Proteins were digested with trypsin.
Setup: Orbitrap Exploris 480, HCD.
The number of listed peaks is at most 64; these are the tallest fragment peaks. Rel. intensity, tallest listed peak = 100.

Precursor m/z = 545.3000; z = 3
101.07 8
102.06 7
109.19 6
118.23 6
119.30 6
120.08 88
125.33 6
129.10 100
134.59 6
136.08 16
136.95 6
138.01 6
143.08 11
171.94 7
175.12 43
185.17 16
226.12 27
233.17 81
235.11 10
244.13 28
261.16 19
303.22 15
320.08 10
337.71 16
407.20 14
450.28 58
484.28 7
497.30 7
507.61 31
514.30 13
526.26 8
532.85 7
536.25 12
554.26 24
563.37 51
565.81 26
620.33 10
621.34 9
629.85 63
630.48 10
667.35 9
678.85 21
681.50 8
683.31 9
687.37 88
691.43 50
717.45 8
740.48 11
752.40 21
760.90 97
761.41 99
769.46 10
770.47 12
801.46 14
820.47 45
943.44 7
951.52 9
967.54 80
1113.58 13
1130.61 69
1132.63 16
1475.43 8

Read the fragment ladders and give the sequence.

Converting the precursor at m/z 545.3000 (3+) to neutral mass gives 1632.878 Da.

y ions in order from the C-terminus, measured from water plus a proton (19.018):
y1 175.12: +156.10 = R
y2 303.22: +128.10 = K
y3 450.28: +147.06 = F
y4 563.37: +113.09 = L/I
y5 691.43: +128.06 = Q
y6 820.47: +129.04 = E
y7 967.54: +147.07 = F
y8 1130.61: +163.07 = Y
From the last y ion up to MH+: 503.28 = residues left unassigned

b fragments, read from the N-terminus, starting with one proton (1.007):
b2 261.16: +260.15 = tentatively F + L/I, order unknown
b? 667.35: +406.19 = residues left unassigned
b? 943.44: +276.09 = tentatively E + M(+15.99), order unknown

b 261.16 plus y 1130.61 differs from the neutral mass plus two protons by 243.12 = tentatively D + K, or R + S, order unknown

What the steps support is [260.15][243.12]YFEQLFKR; they leave the rest open. L = Leu or Ile.

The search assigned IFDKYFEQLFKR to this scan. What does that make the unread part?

The gap of 260.15 is IF, calculated 260.152.
The gap of 243.12 is DK, calculated 243.122.
Peptide mass: 1632.866 Da (calculated).

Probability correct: 0.99
Annotation:
101.07 → immonium Q
102.06 → immonium E
120.08 → immonium F
136.08 → immonium Y
175.12 → y(1)
233.17 → a(2)
244.13 → b(4)-NH3^2+
261.16 → b(2)
303.22 → y(2)
337.71 → y(5)-NH3^2+
450.28 → y(3)
484.28 → y(7)^2+
507.61 → y(11)^3+
536.25 → b(8)^2+
554.26 → int. FDKY
563.37 → y(4)
565.81 → y(8)^2+
621.34 → y(9)-NH3^2+
629.85 → y(9)^2+
667.35 → b(5)
678.85 → y(10)-NH3^2+
687.37 → y(10)^2+
691.43 → y(5)
752.40 → y(11)-NH3^2+
760.90 → y(11)^2+
761.41 → y(11)^2+ isotope
820.47 → y(6)
943.44 → b(7)
967.54 → y(7)
1113.58 → y(8)-NH3
1130.61 → y(8)